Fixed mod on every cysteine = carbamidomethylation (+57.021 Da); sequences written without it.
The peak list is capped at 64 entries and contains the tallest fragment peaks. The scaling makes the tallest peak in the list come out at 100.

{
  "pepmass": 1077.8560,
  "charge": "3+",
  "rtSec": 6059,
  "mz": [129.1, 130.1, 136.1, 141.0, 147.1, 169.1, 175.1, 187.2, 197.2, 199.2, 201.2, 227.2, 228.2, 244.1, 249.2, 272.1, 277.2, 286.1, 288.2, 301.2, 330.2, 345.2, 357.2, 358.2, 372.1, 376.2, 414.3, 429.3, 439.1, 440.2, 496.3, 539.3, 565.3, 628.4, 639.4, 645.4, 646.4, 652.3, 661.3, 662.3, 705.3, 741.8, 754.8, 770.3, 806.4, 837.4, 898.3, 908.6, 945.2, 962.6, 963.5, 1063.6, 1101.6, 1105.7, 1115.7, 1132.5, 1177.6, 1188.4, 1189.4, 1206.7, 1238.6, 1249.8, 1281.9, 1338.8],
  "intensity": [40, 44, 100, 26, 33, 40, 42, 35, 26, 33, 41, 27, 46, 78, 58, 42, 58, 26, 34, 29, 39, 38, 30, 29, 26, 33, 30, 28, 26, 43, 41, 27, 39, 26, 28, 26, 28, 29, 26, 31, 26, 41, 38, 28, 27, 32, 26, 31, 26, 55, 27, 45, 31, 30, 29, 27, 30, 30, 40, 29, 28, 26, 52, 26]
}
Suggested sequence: EFVAEGVQWAHIDVAAPAYNTGGPWGYTPK
Estimated confidence: probable
Could also be: -
Mods: none
Precursor error: +0.0 ppm
Intensity explained: 32%
Cleavages seen: 10 of 29
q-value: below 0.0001
Species: Mycolicibacterium smegmatis
Neutral mass: 3230.546 Da
Residues the ladder does not order: E1-F2, A4-D13, V14-Y19, G22-W25, G26-Y27
What each peak is:
  136.1 Imm-Y
  244.1 y2
  277.2 b2
  249.2 a2
  962.6 y9
  1063.6 y10
  741.8 b13^2
  129.1 y1-18
  565.3 y5
  345.2 y3
  147.1 y1
  376.2 b3
  1177.6 y11
  429.3 b4-18
  963.5 y9 isotope
  227.2 y2-17

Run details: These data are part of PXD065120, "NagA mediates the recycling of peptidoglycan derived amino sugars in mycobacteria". Taxon: Mycolicibacterium smegmatis. The sample: material: whole cells; medium: Middlebrook 7H9; time: mid-exponential phase (OD600 0.8); genotype: wild type. The proteins were cleaved with trypsin. Spectrometer: Orbitrap Fusion. Expect fragment mass errors of up to 0.5 m/z.